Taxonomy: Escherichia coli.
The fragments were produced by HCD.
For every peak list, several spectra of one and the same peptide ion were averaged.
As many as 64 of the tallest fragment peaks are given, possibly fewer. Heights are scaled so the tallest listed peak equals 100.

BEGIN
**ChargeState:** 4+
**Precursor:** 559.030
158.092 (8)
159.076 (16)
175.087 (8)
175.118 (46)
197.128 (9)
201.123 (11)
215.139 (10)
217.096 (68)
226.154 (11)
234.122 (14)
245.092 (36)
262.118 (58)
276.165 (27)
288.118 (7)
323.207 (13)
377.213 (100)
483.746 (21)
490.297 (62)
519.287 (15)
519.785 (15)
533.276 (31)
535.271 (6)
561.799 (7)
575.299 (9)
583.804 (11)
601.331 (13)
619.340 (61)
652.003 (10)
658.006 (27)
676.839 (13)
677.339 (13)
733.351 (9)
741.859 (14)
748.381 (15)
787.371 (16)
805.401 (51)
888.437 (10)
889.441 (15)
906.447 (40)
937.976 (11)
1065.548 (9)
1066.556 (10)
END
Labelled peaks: y1 +R (175.118), y2 +T (276.165), y3 +T (377.213), y4 +L (490.297), y5 +E (619.340), y6 +E (748.381), y7 +G (805.401), y8 +T (906.447), y1-17 (158.092), y5-18 (601.331), y8-18 (888.437), b2-18 (245.092), internal-TG (159.076), internal-LT-18 (197.128), internal-VT (201.123), internal-LT (215.139), internal-PK (226.154), internal-TGE (288.118), internal-PPK (323.207)
Likeliest peptide: FN(+0.98)PPKVEGKDDVTGEELTTR
Certainty: probable, 90%
PTMs: deamidation on N2
Monoisotopic mass: 2232.0910 Da
Cleavages seen: 8 of 19
Source protein: Adenylate kinase (adk, P69441)
Stretches of unproven order: F1-V12